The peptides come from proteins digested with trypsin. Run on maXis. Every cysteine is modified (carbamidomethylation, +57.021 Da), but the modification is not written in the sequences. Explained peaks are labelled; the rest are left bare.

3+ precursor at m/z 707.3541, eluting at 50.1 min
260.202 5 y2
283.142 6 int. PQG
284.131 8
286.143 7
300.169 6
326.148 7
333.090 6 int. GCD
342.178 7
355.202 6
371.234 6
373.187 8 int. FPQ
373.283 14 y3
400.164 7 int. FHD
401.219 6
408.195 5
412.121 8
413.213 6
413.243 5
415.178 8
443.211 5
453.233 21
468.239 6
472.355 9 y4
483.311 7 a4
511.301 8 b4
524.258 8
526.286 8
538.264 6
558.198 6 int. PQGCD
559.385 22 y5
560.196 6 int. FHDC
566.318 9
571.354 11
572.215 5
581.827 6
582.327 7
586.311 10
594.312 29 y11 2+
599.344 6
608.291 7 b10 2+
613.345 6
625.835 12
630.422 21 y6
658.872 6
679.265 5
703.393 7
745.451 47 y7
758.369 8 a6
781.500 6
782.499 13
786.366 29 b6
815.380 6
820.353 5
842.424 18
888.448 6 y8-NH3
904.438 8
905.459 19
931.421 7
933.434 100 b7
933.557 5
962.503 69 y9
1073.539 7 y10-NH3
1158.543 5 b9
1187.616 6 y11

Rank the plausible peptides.
ILFHDCFPQGCDASVLLK
Confidence: very strong

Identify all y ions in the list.
y2, y3, y4, y5, y6, y7, y9 and y11.

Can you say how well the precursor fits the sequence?
The error is +8.2 ppm relative to the theoretical m/z of 707.3483.

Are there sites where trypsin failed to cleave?
Zero missed sites.